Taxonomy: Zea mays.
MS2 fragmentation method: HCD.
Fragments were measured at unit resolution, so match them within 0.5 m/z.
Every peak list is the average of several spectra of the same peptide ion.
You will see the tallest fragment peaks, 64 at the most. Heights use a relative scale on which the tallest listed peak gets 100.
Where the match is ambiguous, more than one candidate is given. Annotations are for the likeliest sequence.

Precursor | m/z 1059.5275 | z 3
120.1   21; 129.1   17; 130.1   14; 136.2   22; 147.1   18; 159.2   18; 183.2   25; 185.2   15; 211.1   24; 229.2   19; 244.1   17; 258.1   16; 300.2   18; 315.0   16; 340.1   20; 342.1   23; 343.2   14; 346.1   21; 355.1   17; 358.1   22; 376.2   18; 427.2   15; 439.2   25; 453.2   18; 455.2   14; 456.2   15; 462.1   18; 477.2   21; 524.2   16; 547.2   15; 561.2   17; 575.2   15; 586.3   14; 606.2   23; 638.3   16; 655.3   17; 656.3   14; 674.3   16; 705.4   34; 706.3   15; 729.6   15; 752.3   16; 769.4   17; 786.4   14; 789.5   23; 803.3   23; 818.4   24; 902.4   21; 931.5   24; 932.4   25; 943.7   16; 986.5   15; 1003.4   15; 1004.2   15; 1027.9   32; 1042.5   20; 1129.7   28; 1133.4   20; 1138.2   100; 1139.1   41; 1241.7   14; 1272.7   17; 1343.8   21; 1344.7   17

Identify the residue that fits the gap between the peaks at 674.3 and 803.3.
Observed 129.0, residue mass 129.0, matched to glutamate (E).

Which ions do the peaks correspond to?
147.1 -> y_1, 346.1 -> y_3, 477.2 -> y_4, 606.2 -> y_5, 705.4 -> y_6, 818.4 -> y_7, 931.5 -> y_8, 1272.7 -> y_11, 1343.8 -> y_12, 1138.2 -> y_21(2+), 185.2 -> b_2, 300.2 -> b_3, 575.2 -> b_5, 674.3 -> b_6, 803.3 -> b_7, 902.4 -> b_8, 258.1 -> y_2-NH3, 1042.5 -> y_9-NH3, 547.2 -> a_5, 120.1 -> immonium F, 706.3 -> y_6 M+1, 1344.7 -> y_12 M+1

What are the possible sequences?
- IADQFVEVPGGTNNNNYANVQLIVEMAQK, probability 0.99

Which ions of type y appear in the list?
y1, y3, y4, y5, y6, y7, y8, y11, y12 and y21.

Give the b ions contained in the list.
b2, b3, b5, b6, b7 and b8.

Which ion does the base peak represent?
The signal at m/z 1138.2 corresponds to y_21(2+), namely the last 21 residues (PGGTNNNNYANVQLIVEMAQK), charge 2+.

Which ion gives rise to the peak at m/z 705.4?
m/z 705.4 is y_6: the last 6 residues (VEMAQK), charge 1+.